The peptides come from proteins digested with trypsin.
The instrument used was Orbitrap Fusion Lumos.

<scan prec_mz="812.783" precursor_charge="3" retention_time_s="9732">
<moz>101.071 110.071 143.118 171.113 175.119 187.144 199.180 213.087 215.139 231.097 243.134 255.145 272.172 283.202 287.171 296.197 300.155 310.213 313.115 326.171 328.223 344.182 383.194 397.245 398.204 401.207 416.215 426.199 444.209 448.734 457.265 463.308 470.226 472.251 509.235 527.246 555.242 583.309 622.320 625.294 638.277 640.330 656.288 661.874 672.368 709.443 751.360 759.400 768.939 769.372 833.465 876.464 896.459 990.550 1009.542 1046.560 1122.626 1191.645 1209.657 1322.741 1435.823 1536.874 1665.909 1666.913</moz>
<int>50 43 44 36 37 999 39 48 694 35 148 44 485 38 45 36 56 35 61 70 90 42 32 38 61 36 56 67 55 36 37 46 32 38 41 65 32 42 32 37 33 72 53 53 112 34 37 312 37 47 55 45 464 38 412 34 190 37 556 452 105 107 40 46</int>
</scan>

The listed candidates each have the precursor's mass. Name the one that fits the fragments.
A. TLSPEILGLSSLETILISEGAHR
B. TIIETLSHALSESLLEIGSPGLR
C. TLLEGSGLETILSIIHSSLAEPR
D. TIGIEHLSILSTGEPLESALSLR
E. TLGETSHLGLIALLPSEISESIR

Answer: C

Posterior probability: 0.99
Labelled peaks: Imm-H at 110.071; internal-GL-CO at 143.118; internal-GL at 171.113; y1 at 175.119; a2 at 187.144; internal-ET-H2O at 213.087; b2 at 215.139; internal-ET at 231.097; internal-LE at 243.134; y2-NH3 at 255.145; y2 at 272.172; internal-LEG at 300.155; b3-H2O at 310.213; internal-LET-H2O at 326.171; b3 at 328.223; internal-LET at 344.182; y8 2+ at 448.734; b4 at 457.265; y4 at 472.251; b6-H2O at 583.309; b7-H2O at 640.330; y12 2+ at 661.874; y6 at 672.368; y7 at 759.400; y14 2+ at 768.939; y15 2+ at 833.465; y8 at 896.459; y19 2+ at 990.550; y9 at 1009.542; y10 at 1122.626; y11-H2O at 1191.645; y11 at 1209.657; y12 at 1322.741; y13 at 1435.823; y14 at 1536.874; y15 at 1665.909; y15 isotope at 1666.913